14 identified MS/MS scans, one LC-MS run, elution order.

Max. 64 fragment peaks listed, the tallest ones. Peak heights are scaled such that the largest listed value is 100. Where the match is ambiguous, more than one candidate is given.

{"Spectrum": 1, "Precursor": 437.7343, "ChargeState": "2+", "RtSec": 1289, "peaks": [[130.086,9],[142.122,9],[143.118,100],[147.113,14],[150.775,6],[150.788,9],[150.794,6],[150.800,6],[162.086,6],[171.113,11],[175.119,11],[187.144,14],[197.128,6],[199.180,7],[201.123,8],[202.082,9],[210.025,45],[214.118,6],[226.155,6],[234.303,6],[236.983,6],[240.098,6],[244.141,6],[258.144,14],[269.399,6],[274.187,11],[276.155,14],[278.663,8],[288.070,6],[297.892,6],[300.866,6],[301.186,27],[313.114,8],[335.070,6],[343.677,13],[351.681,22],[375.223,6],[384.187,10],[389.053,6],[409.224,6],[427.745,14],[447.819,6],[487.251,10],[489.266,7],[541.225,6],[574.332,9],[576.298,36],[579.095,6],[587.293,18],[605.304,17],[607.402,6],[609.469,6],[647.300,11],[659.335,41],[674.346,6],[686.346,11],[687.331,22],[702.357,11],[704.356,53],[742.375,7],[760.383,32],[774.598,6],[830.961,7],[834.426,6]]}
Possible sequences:
#1 GLQSNVEK	0.99
Elemental formula: C36H63N11O14; Theoretical neutral mass: 873.4556 Da; Explained intensity: 38%; Protein match: Fibronectin type-III domain-containing protein (CHLRE_08g383101v5, A0A2K3DI75)
Interpreted peaks:
147.113 y1
276.155 y2
375.223 y3
489.266 y4
576.298 y5
704.356 y6
409.224 y7++
171.113 b2
130.086 y1-NH3
258.144 y2-H2O
686.346 y6-H2O
687.331 y6-NH3
343.677 y6-H2O++
143.118 a2

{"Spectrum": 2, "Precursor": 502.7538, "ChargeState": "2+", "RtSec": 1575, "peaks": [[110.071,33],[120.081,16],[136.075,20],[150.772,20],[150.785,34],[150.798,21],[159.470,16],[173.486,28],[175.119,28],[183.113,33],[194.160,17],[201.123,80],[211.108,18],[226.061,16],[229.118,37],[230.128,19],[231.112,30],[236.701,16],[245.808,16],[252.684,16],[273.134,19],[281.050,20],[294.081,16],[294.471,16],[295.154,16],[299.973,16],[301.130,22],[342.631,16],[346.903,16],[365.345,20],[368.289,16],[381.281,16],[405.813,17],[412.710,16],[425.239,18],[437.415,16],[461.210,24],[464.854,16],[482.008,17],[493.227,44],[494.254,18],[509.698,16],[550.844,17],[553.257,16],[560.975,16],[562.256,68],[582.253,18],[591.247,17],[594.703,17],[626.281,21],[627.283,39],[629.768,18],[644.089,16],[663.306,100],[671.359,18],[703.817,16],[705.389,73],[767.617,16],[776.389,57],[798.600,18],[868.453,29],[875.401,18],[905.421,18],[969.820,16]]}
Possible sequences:
#1 EVLTTNGDR	0.99
Elemental formula: C40H69N13O17; Theoretical neutral mass: 1003.4934 Da; Explained intensity: 28%; Protein match: ADP-ribosylglycohydrolase (CHLRE_11g477950v5, A0A2K3D8I0)
Interpreted peaks:
175.119 y1
461.210 y4
562.256 y5
663.306 y6
776.389 y7
229.118 b2
211.108 b2-H2O
425.239 b4-H2O
201.123 a2

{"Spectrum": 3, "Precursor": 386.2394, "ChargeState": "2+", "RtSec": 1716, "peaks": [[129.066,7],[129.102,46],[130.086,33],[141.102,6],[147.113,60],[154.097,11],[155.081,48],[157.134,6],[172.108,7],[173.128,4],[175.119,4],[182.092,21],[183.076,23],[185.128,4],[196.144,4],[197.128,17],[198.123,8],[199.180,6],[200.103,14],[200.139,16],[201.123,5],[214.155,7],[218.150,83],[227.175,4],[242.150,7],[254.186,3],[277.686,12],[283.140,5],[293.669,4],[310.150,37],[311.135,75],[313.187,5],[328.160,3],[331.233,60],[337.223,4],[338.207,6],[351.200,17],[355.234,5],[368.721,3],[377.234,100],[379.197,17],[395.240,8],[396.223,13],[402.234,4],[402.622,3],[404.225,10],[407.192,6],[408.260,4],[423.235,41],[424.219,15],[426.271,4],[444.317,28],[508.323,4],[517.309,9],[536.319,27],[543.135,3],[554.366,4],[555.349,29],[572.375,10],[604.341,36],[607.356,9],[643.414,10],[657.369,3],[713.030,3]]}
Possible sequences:
#1 QAQILAK	0.99
Elemental formula: C34H62N10O10; Theoretical neutral mass: 770.4650 Da; Explained intensity: 74%; Protein match: Porphobilinogen deaminase, chloroplastic (CHLRE_16g663900v5, A8JFB1)
Interpreted peaks:
147.113 y1
218.150 y2
331.233 y3
444.317 y4
572.375 y5
643.414 y6
200.103 b2
328.160 b3
129.102 y1-H2O
130.086 y1-NH3
200.139 y2-H2O
201.123 y2-NH3
555.349 y5-NH3
182.092 b2-H2O
183.076 b2-NH3
310.150 b3-H2O
311.135 b3-NH3
423.235 b4-H2O
424.219 b4-NH3
536.319 b5-H2O
607.356 b6-H2O
172.108 a2
377.234 precursor-H2O++
157.134 int. LA-CO
185.128 int. LA
199.180 int. IL-CO
214.155 int. QI-CO
227.175 int. IL
242.150 int. QI
313.187 int. AQI
355.234 int. QIL
426.271 int. AQIL

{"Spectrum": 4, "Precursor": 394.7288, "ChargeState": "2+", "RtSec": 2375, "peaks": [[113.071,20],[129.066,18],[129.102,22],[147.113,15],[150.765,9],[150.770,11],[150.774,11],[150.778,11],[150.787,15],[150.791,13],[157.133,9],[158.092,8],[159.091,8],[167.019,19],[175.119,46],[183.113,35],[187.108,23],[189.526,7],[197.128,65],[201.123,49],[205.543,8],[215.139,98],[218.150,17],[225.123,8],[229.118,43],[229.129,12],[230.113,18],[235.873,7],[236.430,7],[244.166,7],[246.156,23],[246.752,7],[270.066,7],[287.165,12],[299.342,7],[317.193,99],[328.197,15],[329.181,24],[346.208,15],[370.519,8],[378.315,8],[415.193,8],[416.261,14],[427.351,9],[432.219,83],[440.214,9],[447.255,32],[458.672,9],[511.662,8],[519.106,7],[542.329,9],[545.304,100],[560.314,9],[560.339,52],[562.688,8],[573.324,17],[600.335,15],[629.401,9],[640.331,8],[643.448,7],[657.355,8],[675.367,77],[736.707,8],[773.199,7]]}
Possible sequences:
#1 LDLTQAK	0.99
Elemental formula: C34H61N9O12; Theoretical neutral mass: 787.4440 Da; Explained intensity: 27%; Protein match: Uncharacterized protein (CHLRE_03g146487v5, A8J2W2)
Interpreted peaks:
147.113 y1
218.150 y2
346.208 y3
447.255 y4
560.339 y5
675.367 y6
229.118 b2
129.102 y1-H2O
328.197 y3-H2O
329.181 y3-NH3
542.329 y5-H2O
657.355 y6-H2O
201.123 a2

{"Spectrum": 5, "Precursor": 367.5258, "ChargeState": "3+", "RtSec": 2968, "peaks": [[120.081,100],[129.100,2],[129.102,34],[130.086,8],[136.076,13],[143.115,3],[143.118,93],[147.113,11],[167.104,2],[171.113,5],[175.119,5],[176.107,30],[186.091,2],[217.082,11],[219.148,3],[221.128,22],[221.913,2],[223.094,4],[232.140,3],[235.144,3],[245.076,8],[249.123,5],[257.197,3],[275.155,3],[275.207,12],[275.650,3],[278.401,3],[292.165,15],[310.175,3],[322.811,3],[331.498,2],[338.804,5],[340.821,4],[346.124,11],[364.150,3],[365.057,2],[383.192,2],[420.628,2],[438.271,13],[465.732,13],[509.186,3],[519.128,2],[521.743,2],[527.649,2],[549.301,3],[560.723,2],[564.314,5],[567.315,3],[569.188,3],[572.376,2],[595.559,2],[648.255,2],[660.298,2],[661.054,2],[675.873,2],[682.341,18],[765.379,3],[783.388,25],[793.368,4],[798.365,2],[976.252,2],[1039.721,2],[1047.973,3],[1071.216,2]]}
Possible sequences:
#1 GIFTDEYKK	0.99
Elemental formula: C51H77N11O16; Theoretical neutral mass: 1099.5550 Da; Explained intensity: 77%; Protein match: Uncharacterized protein (CHLRE_06g262850v5, A8HX77)
Interpreted peaks:
147.113 y1
275.207 y2
438.271 y3
567.315 y4
682.341 y5
783.388 y6
465.732 y7++
171.113 b2
129.102 y1-H2O
130.086 y1-NH3
257.197 y2-H2O
549.301 y4-H2O
275.155 y4-H2O++
275.650 y4-NH3++
765.379 y6-H2O
383.192 y6-H2O++
143.118 a2
217.082 int. TD
221.128 int. FT-CO
245.076 int. DE
249.123 int. FT
292.165 int. YK
346.124 int. TDE
364.150 int. FTD
509.186 int. TDEY
120.081 Imm-F
136.076 Imm-Y

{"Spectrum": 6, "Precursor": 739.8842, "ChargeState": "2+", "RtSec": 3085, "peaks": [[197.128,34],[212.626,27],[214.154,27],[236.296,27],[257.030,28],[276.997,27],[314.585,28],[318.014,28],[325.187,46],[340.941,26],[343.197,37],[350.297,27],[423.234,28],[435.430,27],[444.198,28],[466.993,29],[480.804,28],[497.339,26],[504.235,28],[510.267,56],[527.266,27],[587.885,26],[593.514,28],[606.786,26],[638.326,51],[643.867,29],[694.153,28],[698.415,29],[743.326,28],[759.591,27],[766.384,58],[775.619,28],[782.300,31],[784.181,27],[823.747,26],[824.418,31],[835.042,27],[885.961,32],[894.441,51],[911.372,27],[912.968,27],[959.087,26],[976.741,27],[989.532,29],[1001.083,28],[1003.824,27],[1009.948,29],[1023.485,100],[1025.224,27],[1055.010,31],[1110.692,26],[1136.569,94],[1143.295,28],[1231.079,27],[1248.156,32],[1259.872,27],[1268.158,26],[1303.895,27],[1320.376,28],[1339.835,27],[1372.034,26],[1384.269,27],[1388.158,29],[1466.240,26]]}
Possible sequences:
#1 ITQLEQQQSFTR	0.99
Elemental formula: C63H103N19O22; Theoretical neutral mass: 1477.7525 Da; Explained intensity: 29%; Protein match: EF-hand domain-containing protein (CHLRE_17g718900v5, A0A2K3CQ62)
Interpreted peaks:
423.234 y3
510.267 y4
638.326 y5
766.384 y6
894.441 y7
1023.485 y8
1136.569 y9
343.197 b3
197.128 b2-H2O
325.187 b3-H2O
824.418 b7-NH3

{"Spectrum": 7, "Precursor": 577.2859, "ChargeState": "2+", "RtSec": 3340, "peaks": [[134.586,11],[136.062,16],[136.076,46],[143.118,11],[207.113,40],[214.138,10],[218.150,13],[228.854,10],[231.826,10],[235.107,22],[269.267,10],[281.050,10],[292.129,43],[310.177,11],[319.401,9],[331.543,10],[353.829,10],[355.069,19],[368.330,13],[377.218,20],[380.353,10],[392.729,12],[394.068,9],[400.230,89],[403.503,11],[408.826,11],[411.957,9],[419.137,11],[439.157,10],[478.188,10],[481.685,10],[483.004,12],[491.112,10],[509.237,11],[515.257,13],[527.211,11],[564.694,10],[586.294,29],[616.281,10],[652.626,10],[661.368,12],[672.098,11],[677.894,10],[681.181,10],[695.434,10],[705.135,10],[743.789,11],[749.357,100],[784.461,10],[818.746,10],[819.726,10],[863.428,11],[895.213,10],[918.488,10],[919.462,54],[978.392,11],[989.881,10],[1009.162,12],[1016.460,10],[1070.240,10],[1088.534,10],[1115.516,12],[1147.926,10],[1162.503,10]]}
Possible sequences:
#1 AYGIYADPAGR	0.99
Elemental formula: C52H76N14O16; Theoretical neutral mass: 1152.5564 Da; Explained intensity: 42%
Interpreted peaks:
400.230 y4
515.257 y5
586.294 y6
749.357 y7
919.462 y9
235.107 b2
292.129 b3
207.113 a2
136.076 Imm-Y

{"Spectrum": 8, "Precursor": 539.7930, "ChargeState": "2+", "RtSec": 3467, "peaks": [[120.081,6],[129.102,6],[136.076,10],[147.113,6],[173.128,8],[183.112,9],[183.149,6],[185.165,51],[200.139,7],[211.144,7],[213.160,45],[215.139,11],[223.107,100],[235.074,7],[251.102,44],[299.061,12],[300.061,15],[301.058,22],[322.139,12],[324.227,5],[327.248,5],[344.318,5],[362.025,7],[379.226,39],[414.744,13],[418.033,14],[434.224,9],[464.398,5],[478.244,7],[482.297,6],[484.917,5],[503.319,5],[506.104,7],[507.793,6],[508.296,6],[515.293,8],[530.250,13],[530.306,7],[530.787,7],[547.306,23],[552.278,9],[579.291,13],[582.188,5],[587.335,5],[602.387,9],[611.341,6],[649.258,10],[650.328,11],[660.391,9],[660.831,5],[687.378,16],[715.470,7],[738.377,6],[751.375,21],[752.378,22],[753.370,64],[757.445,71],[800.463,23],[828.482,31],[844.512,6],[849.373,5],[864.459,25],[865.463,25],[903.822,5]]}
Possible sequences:
#1 M(ox)SELVVSVAK	0.90
Elemental formula: C46H83N11O16S; Theoretical neutral mass: 1077.5740 Da; Explained intensity: 8%; Protein match: E1 ubiquitin-activating enzyme (CHLRE_09g386400v5, A8J1C1)
Interpreted peaks:
147.113 y1
503.319 y5
602.387 y6
715.470 y7
844.512 y8
235.074 b2
129.102 y1-H2O
200.139 y2-H2O
611.341 b6-CH4SO
507.793 precursor-CH4SO++
530.787 precursor-H2O++
508.296 precursor-CH4SO++ iso1

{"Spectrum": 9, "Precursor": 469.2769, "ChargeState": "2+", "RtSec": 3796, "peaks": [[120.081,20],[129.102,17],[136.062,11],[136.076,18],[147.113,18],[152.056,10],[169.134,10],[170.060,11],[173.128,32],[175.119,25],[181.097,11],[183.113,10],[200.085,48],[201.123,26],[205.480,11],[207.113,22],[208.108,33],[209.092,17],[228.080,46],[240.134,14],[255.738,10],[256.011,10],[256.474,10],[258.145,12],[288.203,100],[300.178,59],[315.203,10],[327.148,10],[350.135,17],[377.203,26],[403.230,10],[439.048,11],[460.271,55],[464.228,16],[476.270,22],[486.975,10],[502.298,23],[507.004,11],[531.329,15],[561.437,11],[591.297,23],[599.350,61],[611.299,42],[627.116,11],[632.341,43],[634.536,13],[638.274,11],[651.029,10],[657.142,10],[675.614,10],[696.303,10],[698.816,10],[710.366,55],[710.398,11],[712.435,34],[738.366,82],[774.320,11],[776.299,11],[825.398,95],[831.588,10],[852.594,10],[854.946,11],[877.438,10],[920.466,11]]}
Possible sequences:
#1 QPIPVDLR	0.99
Elemental formula: C42H72N12O12; Theoretical neutral mass: 936.5393 Da; Explained intensity: 31%; Protein match: Ribosomal protein L1 (CHLRE_07g314100v5, A8I645)
Interpreted peaks:
175.119 y1
288.203 y2
403.230 y3
502.298 y4
599.350 y5
300.178 y5++
712.435 y6
208.108 b2-H2O
209.092 b2-NH3
632.341 b6-H2O
460.271 precursor-H2O++
Apparently also in the isolation window: LSFDVTEK, charge 2, m/z 469.75; its peaks: y1 147.113, b2 201.123, y3 377.203, y4 476.270, y5 591.297, y6 738.366, y7 825.398

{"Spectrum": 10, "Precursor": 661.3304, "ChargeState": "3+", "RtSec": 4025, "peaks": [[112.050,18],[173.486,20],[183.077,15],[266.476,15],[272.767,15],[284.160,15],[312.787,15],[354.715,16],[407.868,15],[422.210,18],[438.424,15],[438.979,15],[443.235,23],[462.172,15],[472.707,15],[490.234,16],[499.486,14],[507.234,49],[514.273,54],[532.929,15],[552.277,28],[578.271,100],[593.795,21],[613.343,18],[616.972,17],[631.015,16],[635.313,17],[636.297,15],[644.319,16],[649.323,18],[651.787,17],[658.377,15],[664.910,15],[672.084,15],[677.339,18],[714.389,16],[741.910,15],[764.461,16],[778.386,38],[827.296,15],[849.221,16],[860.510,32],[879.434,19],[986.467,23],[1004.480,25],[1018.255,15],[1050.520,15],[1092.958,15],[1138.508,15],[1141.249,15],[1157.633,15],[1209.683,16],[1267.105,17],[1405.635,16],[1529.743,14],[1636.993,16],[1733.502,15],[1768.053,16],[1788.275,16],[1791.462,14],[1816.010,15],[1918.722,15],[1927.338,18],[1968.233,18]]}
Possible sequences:
#1 EAAPQHALADVTTVAGQM(ox)R	0.90
Elemental formula: C82H136N26O29S; Theoretical neutral mass: 1980.9687 Da; Explained intensity: 37%; Protein match: Exportin-5 C-terminal domain-containing protein (CHLRE_10g420400v5, A0A2K3D946)
Interpreted peaks:
507.234 y4
578.271 y5
677.339 y6
778.386 y7
879.434 y8
1004.480 b10
552.277 b11++
443.235 y4-CH4SO
514.273 y5-CH4SO
613.343 y6-CH4SO
714.389 y7-CH4SO
183.077 b2-H2O
986.467 b10-H2O
593.795 b12-H2O++
644.319 b13-H2O++

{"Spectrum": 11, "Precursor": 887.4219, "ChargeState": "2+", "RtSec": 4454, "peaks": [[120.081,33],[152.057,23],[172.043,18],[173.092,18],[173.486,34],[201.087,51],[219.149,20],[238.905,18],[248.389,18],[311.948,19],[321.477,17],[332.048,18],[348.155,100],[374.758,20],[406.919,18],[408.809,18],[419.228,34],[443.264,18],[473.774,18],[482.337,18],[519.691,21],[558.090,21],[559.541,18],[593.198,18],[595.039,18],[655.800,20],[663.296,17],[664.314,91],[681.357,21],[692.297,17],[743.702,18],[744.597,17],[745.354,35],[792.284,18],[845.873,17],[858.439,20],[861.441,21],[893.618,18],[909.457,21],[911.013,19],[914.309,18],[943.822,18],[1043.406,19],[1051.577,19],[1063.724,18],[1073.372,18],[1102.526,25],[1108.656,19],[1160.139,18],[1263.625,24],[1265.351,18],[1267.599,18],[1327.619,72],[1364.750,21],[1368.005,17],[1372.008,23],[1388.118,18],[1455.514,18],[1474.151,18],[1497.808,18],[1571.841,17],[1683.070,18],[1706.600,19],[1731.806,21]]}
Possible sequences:
#1 AEFVPEDQLPEAM(ox)GPK	0.90
Elemental formula: C78H120N18O27S; Theoretical neutral mass: 1772.8291 Da; Explained intensity: 32%; Protein match: ubiquitinyl hydrolase 1 (CHLRE_07g336200v5, A0A2K3DKA3)
Interpreted peaks:
745.354 y7
858.439 y8
1327.619 y12
664.314 y12++
201.087 b2
348.155 b3
681.357 y7-CH4SO
1263.625 y12-CH4SO
655.800 y12-NH3++
173.092 a2
120.081 Imm-F

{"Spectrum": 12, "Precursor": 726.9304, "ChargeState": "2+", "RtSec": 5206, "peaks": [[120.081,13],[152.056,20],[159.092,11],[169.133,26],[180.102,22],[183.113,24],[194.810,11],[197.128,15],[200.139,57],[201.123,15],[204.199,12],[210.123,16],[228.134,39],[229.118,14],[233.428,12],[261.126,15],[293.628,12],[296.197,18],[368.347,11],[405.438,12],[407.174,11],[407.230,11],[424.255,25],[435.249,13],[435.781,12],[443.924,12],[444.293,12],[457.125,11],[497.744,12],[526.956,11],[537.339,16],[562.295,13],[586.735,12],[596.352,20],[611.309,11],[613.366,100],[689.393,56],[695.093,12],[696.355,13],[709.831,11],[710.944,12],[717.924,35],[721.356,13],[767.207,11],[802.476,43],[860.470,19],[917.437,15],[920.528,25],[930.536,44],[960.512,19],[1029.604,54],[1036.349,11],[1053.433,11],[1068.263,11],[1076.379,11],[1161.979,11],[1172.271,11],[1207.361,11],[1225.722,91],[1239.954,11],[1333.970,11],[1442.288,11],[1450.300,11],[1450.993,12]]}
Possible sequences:
#1 QVPVVQLSSAGIVR	0.90
Elemental formula: C64H113N19O19; Theoretical neutral mass: 1451.8460 Da; Explained intensity: 54%; Protein match: COP-II coat subunit (CHLRE_02g091150v5, A0A2K3E191)
Interpreted peaks:
444.293 y4
689.393 y7
802.476 y8
930.536 y9
1029.604 y10
1225.722 y12
613.366 y12++
228.134 b2
424.255 b4
210.123 b2-H2O
407.230 b4-NH3
200.139 a2
717.924 precursor-H2O++
169.133 int. VP-CO
183.113 int. LS-H2O
197.128 int. VP
201.123 int. LS
296.197 int. VPV
537.339 int. PVVQL

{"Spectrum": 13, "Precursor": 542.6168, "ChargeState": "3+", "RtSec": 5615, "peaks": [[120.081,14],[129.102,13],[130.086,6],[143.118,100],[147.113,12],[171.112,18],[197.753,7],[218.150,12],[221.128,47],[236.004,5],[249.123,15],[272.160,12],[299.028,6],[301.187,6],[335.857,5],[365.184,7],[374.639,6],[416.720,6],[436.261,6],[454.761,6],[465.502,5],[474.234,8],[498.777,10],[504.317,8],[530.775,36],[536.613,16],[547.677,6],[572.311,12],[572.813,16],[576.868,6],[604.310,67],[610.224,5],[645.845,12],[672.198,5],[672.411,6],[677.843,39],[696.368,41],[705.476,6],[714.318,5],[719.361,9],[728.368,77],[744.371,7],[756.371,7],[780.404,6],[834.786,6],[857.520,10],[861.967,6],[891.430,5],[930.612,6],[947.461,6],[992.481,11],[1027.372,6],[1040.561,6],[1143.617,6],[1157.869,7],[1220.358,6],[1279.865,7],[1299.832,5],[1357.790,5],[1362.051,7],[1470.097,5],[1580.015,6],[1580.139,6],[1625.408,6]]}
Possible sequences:
#1 GITYFLDRPDVMAK	0.90
Elemental formula: C74H116N18O21S; Theoretical neutral mass: 1624.8283 Da; Explained intensity: 39%; Protein match: Aminopeptidase N (CHLRE_17g736650v5, A0A2K3CRF7)
Interpreted peaks:
147.113 y1
218.150 y2
677.843 y11++
728.368 y12++
171.112 b2
272.160 b3
129.102 y1-H2O
130.086 y1-NH3
719.361 y12-H2O++
143.118 a2
536.613 precursor-H2O+++
120.081 Imm-F

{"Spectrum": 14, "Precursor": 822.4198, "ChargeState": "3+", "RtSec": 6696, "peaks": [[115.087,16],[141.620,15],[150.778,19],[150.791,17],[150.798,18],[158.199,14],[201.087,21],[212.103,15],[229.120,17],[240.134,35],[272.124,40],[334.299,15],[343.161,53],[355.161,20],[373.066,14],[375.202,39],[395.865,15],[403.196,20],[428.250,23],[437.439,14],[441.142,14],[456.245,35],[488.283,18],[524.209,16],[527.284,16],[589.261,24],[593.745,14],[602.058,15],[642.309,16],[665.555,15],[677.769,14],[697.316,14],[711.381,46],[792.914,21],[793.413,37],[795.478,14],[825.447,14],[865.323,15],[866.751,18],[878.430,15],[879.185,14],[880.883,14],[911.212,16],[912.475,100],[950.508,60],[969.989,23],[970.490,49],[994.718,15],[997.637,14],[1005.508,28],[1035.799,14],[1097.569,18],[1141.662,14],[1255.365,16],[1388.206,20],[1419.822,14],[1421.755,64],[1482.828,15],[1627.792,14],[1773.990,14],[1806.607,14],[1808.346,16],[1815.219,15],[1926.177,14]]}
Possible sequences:
#1 AAEALADPAAYPNLFPHLDEALR	0.90
Elemental formula: C112H169N29O34; Theoretical neutral mass: 2464.2387 Da; Explained intensity: 54%; Protein match: Coatomer subunit beta' (CHLRE_02g118500v5, A8JGS8)
Interpreted peaks:
488.283 y4
950.508 y8
1097.569 y9
1421.755 y12
711.381 y12++
792.914 y13++
912.475 y16++
969.989 y17++
1005.508 y18++
272.124 b3
343.161 b4
456.245 b5
527.284 b6
642.309 b7
115.087 a2
428.250 a5
240.134 int. PAA
355.161 int. ADPA
375.202 int. NLF
403.196 int. PAAY
793.413 y13++ iso1
970.490 y17++ iso1

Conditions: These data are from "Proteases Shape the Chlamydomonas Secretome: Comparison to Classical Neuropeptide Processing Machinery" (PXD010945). Sample source (organism): Chlamydomonas reinhardtii. Conditions of this sample: material: soluble secretome of mating gametes; extract: SDS-PAGE gel slice, tryptic digest. Enzymatic digestion was performed using trypsin. The mass spectrometer was Orbitrap Fusion.